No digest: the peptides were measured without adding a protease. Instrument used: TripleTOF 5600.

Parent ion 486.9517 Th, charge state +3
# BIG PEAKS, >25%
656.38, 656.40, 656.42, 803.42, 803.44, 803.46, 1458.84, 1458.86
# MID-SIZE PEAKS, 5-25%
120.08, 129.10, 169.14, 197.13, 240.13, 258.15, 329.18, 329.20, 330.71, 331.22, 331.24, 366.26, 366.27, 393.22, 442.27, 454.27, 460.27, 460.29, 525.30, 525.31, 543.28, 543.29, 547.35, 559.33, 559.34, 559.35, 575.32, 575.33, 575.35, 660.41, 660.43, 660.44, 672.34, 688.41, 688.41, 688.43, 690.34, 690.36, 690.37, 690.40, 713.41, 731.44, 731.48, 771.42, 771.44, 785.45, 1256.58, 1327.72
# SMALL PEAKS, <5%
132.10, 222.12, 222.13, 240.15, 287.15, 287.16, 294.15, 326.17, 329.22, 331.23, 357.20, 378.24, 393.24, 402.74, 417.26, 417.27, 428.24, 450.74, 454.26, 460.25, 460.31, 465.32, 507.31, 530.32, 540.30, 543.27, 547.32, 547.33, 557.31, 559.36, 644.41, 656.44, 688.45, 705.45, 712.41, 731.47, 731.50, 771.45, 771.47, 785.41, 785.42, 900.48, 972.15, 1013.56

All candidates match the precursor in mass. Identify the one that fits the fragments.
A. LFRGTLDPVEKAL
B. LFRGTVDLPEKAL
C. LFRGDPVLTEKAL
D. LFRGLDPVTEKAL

Answer: A

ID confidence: near certain
Identified fragments: 803.44 [b7] | 1458.84 [parent] | 656.40 [y6] | 460.27 [y4] | 771.42 [y7] | 575.33 [b5] | 688.41 [b6] | 393.22 [b7-H2O++] | 525.30 [int(PVEKA)] | 660.41 [a6] | 120.08 [imm. F] | 442.27 [y4-H2O] | 559.35 [y5] | 1327.72 [b12] | 329.18 [int(EKA)] | 331.23 [y3] | 326.17 [int(LDP)] | 557.31 [b5-H2O] | 785.42 [b7-H2O] | 222.13 [y4-NH3++] | 547.33 [a5] | 454.26 [int(PVEK)] | 417.26 [b3] | 450.74 [b8++] | 132.10 [y1] | 900.48 [b8]